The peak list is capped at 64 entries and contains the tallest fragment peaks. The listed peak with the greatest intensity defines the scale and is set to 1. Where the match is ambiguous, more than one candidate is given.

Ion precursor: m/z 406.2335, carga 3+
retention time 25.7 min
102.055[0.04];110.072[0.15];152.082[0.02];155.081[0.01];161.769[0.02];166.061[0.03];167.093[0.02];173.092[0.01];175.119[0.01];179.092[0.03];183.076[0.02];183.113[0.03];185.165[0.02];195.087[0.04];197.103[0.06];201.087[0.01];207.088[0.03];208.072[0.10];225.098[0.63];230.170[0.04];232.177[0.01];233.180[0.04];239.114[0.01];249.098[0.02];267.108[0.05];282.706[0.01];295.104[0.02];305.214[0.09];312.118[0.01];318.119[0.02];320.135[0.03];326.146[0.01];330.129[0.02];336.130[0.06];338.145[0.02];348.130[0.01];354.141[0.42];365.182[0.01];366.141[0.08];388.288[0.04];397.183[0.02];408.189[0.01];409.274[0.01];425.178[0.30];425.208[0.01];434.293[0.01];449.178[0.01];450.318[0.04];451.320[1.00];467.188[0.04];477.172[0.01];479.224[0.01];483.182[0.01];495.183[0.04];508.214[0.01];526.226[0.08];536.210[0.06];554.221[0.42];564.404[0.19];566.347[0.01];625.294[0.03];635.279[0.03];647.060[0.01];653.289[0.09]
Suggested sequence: SHEAEVLK(tmtpro)
Est. probability: 99%
Mods: a TMTpro tag on K8 | Chemical formula: C47[13C]7H90N12[15N]2O17 | Monoisotopic mass: 1215.6784 Da | Precursor error: +0.2 ppm | Bonds covered: 6 of 7 | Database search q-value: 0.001 | Neutral mass: 1215.679 Da | Order not shown by the fragments: S1-H2
Identified fragments:
- 102.055: immonium E
- 110.072: immonium H
- 173.092: internal EA-CO
- 183.076: internal EA-H2O
- 197.103: a2
- 201.087: internal EA
- 207.088: b2-H2O
- 225.098: b2
- 239.114: internal HE-CO
- 249.098: internal HE-H2O
- 267.108: internal HE
- 282.706: y2++
- 305.214: whole tag
- 312.118: internal EAE-H2O
- 320.135: internal HEA-H2O
- 326.146: a3
- 330.129: internal EAE
- 336.130: b3-H2O
- 338.145: internal HEA
- 354.141: b3
- 397.183: a4
- 425.178: b4
- 434.293: y1-NH3
- 451.320: y1
- 467.188: internal HEAE
- 526.226: a5
- 536.210: b5-H2O
- 554.221: b5
- 564.404: y2
- 625.294: a6
- 635.279: b6-H2O
- 653.289: b6

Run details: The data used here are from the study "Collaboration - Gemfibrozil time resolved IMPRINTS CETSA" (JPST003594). Taxonomy: Homo sapiens. Time-resolved IMPRINTS-CETSA (thermal shift proteomics) study of PC3 prostate cancer cells treated with 1 mM gemfibrozil, to find proteins whose thermal stability changes over time after treatment. DMSO control and four treatment times (30 min, 2 h, 6 h, 12 h) in three biological replicates were TMT16-multiplexed per heating temperature and fractionated before LC-MS. The protein sample was treated with trypsin for digestion. Acquisition details: instrument Q Exactive, fragmentation HCD.